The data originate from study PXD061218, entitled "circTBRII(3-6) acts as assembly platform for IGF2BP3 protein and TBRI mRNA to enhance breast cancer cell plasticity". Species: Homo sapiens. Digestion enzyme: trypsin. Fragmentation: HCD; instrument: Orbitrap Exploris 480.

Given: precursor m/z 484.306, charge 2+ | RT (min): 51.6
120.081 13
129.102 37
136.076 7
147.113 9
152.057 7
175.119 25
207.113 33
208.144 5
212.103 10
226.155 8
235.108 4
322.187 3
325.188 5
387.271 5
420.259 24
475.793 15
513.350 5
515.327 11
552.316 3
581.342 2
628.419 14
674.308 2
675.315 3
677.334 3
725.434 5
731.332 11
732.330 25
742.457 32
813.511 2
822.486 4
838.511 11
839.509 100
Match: KPNLQVLR
Confidence: confident
Runners-up: none close
Mods: none
Molecular formula: C43H78N14O11
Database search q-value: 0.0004
Source protein: DNA topoisomerase 3-alpha (TOP3A, Q13472)
Interpreted peaks: y7+ = 839.509, y6+ = 742.457, y1+ = 175.119, y7++ = 420.259, prec-NH3++ = 475.793, y5+ = 628.419, y4+ = 515.327, int(PN) = 212.103, b2+ = 226.155, y6-NH3+ = 725.434, int(PNL) = 325.188, b2-H2O+ = 208.144, y3+ = 387.271, y7-NH3+ = 822.486, int(PNLQV) = 552.316, b3-H2O+ = 322.187, b5+ = 581.342